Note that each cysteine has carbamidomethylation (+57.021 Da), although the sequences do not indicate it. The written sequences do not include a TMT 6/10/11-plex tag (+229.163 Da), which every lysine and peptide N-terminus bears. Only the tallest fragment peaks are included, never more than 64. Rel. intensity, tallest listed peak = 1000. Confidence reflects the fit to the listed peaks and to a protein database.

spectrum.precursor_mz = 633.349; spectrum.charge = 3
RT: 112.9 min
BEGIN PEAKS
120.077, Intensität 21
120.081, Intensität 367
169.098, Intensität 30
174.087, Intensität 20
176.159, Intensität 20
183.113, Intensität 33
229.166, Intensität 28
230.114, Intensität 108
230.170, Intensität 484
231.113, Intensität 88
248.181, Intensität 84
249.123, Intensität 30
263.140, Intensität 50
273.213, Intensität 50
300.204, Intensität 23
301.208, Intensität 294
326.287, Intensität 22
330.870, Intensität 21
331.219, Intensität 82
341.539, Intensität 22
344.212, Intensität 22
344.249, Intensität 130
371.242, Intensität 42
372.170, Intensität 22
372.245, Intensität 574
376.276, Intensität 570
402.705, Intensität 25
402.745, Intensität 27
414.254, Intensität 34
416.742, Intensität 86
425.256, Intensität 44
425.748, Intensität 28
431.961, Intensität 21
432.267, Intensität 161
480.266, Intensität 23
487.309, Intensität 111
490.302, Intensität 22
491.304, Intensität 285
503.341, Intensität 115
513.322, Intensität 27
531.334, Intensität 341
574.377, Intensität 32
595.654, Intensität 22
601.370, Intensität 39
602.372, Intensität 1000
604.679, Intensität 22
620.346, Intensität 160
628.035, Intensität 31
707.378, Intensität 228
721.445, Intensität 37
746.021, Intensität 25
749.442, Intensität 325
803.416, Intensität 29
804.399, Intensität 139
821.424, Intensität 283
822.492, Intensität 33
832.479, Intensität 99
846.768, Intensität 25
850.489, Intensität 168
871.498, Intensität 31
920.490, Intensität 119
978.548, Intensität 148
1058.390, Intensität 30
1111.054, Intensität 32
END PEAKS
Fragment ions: 376.276: y1 | 491.304: y2 | 620.346: y3 | 707.378: y4 | 821.424: y5 | 920.490: y6 | 331.219: b1 | 432.267: b2 | 531.334: b3 | 602.372: b4 | 749.442: b5 | 850.489: b6 | 978.548: b7 | 803.416: y5-18 | 804.399: y5-17 | 402.705: y5-17(2+) | 414.254: b2-18 | 513.322: b3-18 | 832.479: b6-18 | 503.341: a3 | 574.377: a4 | 721.445: a5 | 822.492: a6 | 230.114: internal TQ | 231.113: internal FT-18 | 249.123: internal FT | 120.081: imm. F | 230.170: whole tag
Putative peptide: TTVAFTQVNSEDK
Estimated probability: 0.99
Formula: C77[13C]8H138N18[15N]2O28
Intensity explained: 72%
Residues the ladder does not order: none

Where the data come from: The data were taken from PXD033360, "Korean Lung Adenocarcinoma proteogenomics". Sample species: Homo sapiens. Conditions of this sample: material: lung tissue; clinical group: never-smoker lung adenocarcinoma without EGFR or ALK alteration; extract: tryptic peptides, high-pH reversed-phase fraction, global proteome; fraction: 12. Protein cleavage by trypsin. Instrument: Q Exactive; fragmentation: HCD.